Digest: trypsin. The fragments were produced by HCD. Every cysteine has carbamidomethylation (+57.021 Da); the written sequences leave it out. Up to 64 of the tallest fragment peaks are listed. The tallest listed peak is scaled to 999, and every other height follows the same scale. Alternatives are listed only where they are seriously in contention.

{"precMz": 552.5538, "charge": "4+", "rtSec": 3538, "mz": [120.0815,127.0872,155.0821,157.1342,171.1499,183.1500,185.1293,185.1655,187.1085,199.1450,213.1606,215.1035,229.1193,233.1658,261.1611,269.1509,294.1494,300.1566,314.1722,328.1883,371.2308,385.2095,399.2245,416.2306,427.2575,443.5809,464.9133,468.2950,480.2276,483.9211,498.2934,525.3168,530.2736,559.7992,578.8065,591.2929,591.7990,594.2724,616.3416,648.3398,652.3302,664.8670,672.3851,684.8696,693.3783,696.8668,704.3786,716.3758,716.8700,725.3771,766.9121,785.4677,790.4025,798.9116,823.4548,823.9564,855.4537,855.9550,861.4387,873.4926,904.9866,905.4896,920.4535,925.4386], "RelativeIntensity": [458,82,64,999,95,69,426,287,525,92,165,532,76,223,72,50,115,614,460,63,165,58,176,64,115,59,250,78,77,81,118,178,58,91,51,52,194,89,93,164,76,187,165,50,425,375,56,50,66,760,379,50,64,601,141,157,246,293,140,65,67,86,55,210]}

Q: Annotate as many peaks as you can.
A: [(120.0815, "imm F"), (127.0872, "int GP-28"), (155.0821, "int GP"), (157.1342, "a2"), (171.1499, "int VV-28"), (185.1293, "b2"), (185.1655, "int VL-28"), (187.1085, "int DV-28"), (199.1450, "int VV"), (213.1606, "int VL"), (215.1035, "int DV"), (229.1193, "int LD"), (233.1658, "int LF-28"), (261.1611, "int LF"), (294.1494, "y2"), (300.1566, "b3"), (314.1722, "int DVV"), (328.1883, "int LDV"), (371.2308, "a4"), (399.2245, "b4"), (416.2306, "y3-64"), (427.2575, "int LDVV"), (464.9133, "y11(3+)"), (468.2950, "int PLTR"), (480.2276, "y3"), (483.9211, "y12(3+)"), (498.2934, "b5"), (530.2736, "y4-64"), (559.7992, "y9-64(2+)"), (591.7990, "y9(2+)"), (594.2724, "y4"), (616.3416, "y10-64(2+)"), (648.3398, "y10(2+)"), (664.8670, "y11-64(2+)"), (693.3783, "y12-64(2+)"), (696.8668, "y11(2+)"), (716.3758, "y12-18(2+)"), (716.8700, "y12-17(2+)"), (725.3771, "y12(2+)"), (766.9121, "y13-64(2+)"), (790.4025, "y13-17(2+)"), (798.9116, "y13(2+)"), (823.4548, "y14-64(2+)"), (823.9564, "y14-64(2+) iso1"), (855.4537, "y14(2+)"), (855.9550, "y14(2+) iso1"), (861.4387, "y7-64"), (904.9866, "y15(2+)"), (905.4896, "y15(2+) iso1"), (925.4386, "y7")]

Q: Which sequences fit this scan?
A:
* ALDVVLFGPLTRPPHNWM(ox)K - 99%

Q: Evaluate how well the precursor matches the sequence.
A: Calculated m/z 552.5503 implies an error of +6.3 ppm.

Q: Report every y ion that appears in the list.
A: y2, y3, y4, y7, y9, y10, y11, y12, y13, y14 and y15.

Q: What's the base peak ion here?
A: mz=157.1342; ion=a2; description=the first 2 residues (AL), charge 1+, minus CO